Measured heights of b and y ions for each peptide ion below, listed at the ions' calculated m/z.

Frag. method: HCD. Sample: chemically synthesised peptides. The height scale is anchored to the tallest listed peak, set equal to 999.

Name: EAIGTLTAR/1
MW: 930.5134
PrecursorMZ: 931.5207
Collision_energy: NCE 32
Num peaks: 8
175.119 999 y1
201.087 220 b2
347.204 220 y3
371.193 130 b4
460.288 160 y4
472.240 380 b5
585.324 160 b6
802.478 889 y8

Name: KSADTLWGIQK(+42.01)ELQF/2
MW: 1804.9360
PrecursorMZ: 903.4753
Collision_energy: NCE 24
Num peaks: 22
294.145 619 y2
402.198 90 b4
407.229 240 y3
503.246 90 b5
536.271 90 y4
616.330 529 b6
635.843 280 b11++
700.364 789 b12++
706.377 170 y5
756.906 549 b13++
802.409 999 b7
820.936 669 b14++
834.436 360 y6
859.431 160 b8
972.515 959 b9
1004.541 290 y8
1100.573 460 b10
1190.620 340 y9
1270.679 390 b11
1303.704 40 y10
1399.722 579 b12
1512.806 929 b13

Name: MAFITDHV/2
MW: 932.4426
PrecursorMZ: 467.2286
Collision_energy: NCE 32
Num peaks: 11
118.086 100 y1
203.085 759 b2
255.145 999 y2
292.656 20 y5++
350.153 250 b3
366.190 40 y6++
370.172 370 y3
471.220 999 y4
584.304 639 y5
731.372 779 y6
802.409 490 y7

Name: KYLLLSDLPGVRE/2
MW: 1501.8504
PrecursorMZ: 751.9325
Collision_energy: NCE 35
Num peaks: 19
148.060 110 y1
292.166 160 b2
304.162 50 y2
405.250 280 b3
460.251 40 y4
518.334 250 b4
557.304 470 y5
631.418 130 b5
670.388 999 y6
678.406 10 b12++
718.450 20 b6
785.415 190 y7
833.477 70 b7
872.447 769 y8
946.561 30 b8
985.531 749 y9
1098.615 589 y10
1211.699 490 y11
1374.763 190 y12

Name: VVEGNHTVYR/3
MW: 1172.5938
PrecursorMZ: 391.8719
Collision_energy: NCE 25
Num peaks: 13
175.119 80 y1
199.144 207 b2
338.182 207 y2
395.204 57 y6++
423.714 276 y7++
437.251 92 y3
488.236 999 y8++
537.770 723 y9++
538.298 103 y4
675.357 92 y5
789.400 11 y6
846.422 80 y7
975.464 11 y8

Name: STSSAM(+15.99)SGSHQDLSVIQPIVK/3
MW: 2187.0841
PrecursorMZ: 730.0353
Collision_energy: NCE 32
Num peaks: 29
147.113 200 y1
189.087 430 b2
246.181 320 y2
276.119 30 b3
349.234 20 y6++
359.265 30 y3
434.188 30 b5
456.318 999 y4
584.377 150 y5
596.730 20 b12++
688.898 120 y12++
697.461 320 y6
732.414 40 y13++
760.925 90 y14++
796.529 150 y7
804.441 260 y15++
877.959 250 y16++
883.561 320 y8
913.477 210 y17++
915.420 10 b18++
956.993 220 y18++
996.645 130 y9
1000.510 410 y19++
1051.033 10 y20++
1111.672 140 y10
1192.453 10 b12
1239.731 90 y11
1376.790 30 y12
1607.875 20 y15

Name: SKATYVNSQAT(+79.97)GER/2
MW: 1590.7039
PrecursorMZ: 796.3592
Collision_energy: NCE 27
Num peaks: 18
175.119 230 y1
216.134 649 b2
287.171 420 b3
361.183 999 y3
388.219 430 b4
551.282 500 b5
613.234 170 y5
650.351 609 b6
688.796 120 y12++
764.394 230 b7
828.325 300 y7
942.368 709 y8
979.484 240 b9
1041.436 799 y9
1050.521 150 b10
1204.499 619 y10
1305.547 509 y11
1376.584 709 y12

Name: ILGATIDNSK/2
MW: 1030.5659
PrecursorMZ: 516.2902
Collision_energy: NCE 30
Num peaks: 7
147.113 40 y1
227.175 300 b2
234.145 50 y2
348.188 150 y3
459.748 50 y9++
805.405 999 y8
918.489 250 y9

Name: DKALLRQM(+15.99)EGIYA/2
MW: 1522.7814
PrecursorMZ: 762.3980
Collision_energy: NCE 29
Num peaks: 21
244.129 240 b2
253.118 919 y2
315.166 190 b3
428.250 130 b4
486.768 50 b8++
541.334 70 b5
551.290 100 b9++
579.800 769 b10++
636.342 999 b11++
697.436 130 b6
704.884 50 y12++
717.874 380 b12++
825.494 70 b7
972.530 90 b8
983.461 150 y8
1096.546 160 y9
1101.572 110 b9
1158.594 220 b10
1209.630 150 y10
1271.678 410 b11
1280.667 170 y11

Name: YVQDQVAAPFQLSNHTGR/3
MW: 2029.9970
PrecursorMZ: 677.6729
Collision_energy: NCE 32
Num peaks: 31
175.119 50 y1
232.140 60 y2
263.139 190 b2
333.188 100 y3
336.165 20 y6++
391.198 80 b3
392.707 40 y7++
456.736 50 y8++
470.247 100 y4
506.225 80 b4
530.270 110 y9++
578.797 999 y10++
584.290 190 y5
614.315 390 y11++
634.283 50 b5
649.834 290 y12++
671.322 420 y6
699.368 90 y13++
733.352 30 b6
763.397 30 y14++
784.406 380 y7
804.389 20 b7
820.911 60 y15++
875.426 20 b8
884.940 30 y16++
912.465 250 y8
1059.533 130 y9
1156.586 809 y10
1227.623 200 y11
1298.660 210 y12
1397.728 40 y13

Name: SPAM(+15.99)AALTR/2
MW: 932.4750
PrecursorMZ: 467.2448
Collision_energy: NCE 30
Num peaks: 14
175.119 200 y1
185.092 519 b2
256.129 300 b3
276.167 70 y2
339.684 70 y6++
375.202 80 y7++
389.251 150 y3
403.165 120 b4
423.729 999 y8++
460.288 390 y4
531.325 849 y5
678.360 509 y6
749.397 569 y7
846.450 40 y8

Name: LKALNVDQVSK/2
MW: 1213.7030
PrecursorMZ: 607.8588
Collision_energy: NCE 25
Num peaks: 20
147.113 50 y1
234.145 150 y2
242.186 400 b2
313.223 100 b3
333.213 40 y3
426.307 70 b4
461.272 120 y4
534.806 10 b10++
540.350 10 b5
551.317 360 y10++
576.299 130 y5
639.419 50 b6
675.367 110 y6
754.446 80 b7
789.410 280 y7
882.504 40 b8
902.494 270 y8
973.531 999 y9
981.573 120 b9
1068.605 50 b10

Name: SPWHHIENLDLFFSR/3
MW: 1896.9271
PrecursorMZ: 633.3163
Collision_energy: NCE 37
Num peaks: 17
175.119 569 y1
185.092 270 b2
262.151 150 y2
409.219 529 y3
444.212 180 b7++
501.233 340 b8++
508.230 120 b4
556.288 999 y4
615.289 190 b10++
645.289 290 b5
669.372 929 y5
695.859 90 y11++
784.399 969 y6
897.483 190 y7
1011.526 240 y8
1140.568 140 y9
1253.652 90 y10

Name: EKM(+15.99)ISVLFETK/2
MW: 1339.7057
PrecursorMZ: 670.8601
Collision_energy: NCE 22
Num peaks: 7
248.160 666 y2
524.271 333 y4
606.339 666 y10++
637.356 333 y5
823.456 999 y7
936.540 666 y8
1083.575 999 y9